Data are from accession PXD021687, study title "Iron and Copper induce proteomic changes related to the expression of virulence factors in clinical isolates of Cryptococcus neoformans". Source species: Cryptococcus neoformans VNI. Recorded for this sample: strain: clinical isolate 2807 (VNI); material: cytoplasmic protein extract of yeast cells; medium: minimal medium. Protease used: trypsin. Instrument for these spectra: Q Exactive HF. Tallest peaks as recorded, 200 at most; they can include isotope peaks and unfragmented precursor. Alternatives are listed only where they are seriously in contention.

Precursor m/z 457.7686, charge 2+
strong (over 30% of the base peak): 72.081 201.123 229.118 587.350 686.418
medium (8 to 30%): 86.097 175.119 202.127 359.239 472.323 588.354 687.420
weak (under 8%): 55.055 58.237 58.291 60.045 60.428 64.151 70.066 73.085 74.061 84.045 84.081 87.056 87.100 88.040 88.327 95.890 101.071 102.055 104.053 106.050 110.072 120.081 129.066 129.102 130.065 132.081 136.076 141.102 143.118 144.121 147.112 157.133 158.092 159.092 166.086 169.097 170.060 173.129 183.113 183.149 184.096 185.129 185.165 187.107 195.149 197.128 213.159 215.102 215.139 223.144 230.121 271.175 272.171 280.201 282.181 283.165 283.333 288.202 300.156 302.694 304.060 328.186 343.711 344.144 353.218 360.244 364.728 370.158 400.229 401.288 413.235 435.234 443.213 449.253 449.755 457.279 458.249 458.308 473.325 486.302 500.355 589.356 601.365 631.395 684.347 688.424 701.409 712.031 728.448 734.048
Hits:
* DLVDLALR, 0.99
Share of listed intensity explained: 80% | Bonds covered: 6 of 7 | From protein: Mannose-6-phosphate isomerase (CNAG_04312, J9VS07) | Residues: 248-255 | Organism: Cryptococcus neoformans | Observed mass: 913.523 Da
Assignments: a(2)+ (201.123), b(2)+ (229.118), y(5)+ (587.350), y(6)+ (686.418), V immonium (72.081), L/I immonium (86.097), y(4)+ (472.323), y(5)+ iso1 (588.354), y(3)+ (359.239), y(6)+ iso1 (687.420), y(1)+ (175.119), a(2)+ iso1 (202.127), b(2)+ iso1 (230.121), b(3)+ (328.186), internal LV-CO (185.165), y(2)+ (288.202), internal VD (215.102), y(4)+ iso1 (473.325), a(1)+ (88.040), internal LV (213.159), internal VD-CO (187.107), y(3)+ iso1 (360.244), y(5)+ iso2 (589.356), y(6)+ iso2 (688.424), L/I immonium iso1 (87.100), b(4)+ (443.213), V immonium iso1 (73.085), y(1)-NH3+ (158.092), y(2)-NH3+ (271.175), internal LA-CO (157.133), p-NH3++ (449.253), p-NH3++ iso1 (449.755), internal DLA (300.156), y(6)++ (343.711), internal LA (185.129)